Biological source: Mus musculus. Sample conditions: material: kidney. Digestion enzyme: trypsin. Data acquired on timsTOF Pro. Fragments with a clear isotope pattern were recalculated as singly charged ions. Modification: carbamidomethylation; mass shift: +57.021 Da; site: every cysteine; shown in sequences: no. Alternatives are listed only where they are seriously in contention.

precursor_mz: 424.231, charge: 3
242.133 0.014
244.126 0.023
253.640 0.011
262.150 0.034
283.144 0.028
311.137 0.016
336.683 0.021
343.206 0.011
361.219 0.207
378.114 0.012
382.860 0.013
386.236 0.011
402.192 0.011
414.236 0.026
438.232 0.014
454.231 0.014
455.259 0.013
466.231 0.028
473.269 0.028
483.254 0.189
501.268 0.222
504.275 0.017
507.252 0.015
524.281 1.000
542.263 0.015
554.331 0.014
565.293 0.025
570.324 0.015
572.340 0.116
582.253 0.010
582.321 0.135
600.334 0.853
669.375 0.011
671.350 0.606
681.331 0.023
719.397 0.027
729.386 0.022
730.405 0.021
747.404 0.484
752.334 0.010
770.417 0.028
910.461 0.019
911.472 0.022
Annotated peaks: y2 +SR at 262.150 | y3 +V at 361.219 | y4 +Y at 524.281 | y5 +F at 671.350 | y6 +V at 770.417 | b2 +KD at 244.126 | b4 +AV at 414.236 | b5 +S at 501.268 | b6 +V at 600.334 | b7 +F at 747.404 | b8 +Y at 910.461 | y3-H2O at 343.206 | y4-NH3 at 507.252 | y4-H2O++ at 253.640 | b5-H2O at 483.254 | b5-H2O++ at 242.133 | b6-H2O at 582.321 | b7-H2O at 729.386 | a4 at 386.236 | a5 at 473.269 | a6 at 572.340 | int FY-CO at 283.144 | int FY at 311.137
Call: KDAVSVFYVSR
ID confidence: secure
Modified residues: none; Formula: C58H91N15O17; Monoisotopic mass: 1269.6717 Da; Bonds covered: 7 of 10; Source protein: Long-chain fatty acid transport protein 2 (Slc27a2, O35488); Position in protein: 174-184; Species: Mus musculus; Observed mass: 1269.671 Da